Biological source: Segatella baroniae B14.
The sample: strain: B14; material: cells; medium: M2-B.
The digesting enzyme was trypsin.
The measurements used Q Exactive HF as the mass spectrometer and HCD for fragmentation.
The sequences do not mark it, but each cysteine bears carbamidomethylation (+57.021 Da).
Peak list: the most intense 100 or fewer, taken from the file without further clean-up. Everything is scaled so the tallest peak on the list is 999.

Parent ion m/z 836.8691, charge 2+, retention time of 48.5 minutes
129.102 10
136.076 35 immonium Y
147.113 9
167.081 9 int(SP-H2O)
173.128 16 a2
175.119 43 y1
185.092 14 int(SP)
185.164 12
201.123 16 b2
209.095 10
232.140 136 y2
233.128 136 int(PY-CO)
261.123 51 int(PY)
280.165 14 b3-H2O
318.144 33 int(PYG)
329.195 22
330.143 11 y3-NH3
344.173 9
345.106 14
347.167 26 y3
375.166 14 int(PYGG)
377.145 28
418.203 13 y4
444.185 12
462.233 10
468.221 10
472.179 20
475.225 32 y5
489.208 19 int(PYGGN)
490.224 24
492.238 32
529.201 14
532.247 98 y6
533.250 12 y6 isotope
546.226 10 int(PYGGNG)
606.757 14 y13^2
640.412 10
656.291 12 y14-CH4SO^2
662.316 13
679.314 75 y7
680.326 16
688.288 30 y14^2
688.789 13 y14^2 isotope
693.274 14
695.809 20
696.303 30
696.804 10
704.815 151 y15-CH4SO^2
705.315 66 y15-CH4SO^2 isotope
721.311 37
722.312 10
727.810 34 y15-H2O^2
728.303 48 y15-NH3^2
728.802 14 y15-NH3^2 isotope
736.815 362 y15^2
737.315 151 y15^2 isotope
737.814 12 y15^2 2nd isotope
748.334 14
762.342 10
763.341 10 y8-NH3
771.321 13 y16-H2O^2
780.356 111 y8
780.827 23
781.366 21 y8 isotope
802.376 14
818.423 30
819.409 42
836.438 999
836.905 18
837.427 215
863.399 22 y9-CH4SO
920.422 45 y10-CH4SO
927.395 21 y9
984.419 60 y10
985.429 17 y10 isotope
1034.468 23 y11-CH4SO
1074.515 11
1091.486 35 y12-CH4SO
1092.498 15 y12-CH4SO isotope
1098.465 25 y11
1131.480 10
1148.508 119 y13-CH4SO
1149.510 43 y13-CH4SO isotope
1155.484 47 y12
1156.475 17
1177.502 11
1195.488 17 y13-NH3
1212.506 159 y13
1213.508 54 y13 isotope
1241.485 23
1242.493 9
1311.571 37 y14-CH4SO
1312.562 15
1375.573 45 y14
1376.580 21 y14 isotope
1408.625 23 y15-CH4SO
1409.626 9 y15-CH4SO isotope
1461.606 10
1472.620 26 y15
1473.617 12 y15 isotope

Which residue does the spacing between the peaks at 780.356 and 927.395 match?
Delta = 147.039; match: methionine (M) with oxidation (residue mass 147.035).

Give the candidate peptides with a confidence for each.
#1 LSPYGGNGM[+15.9949]TFGGADGR: 0.99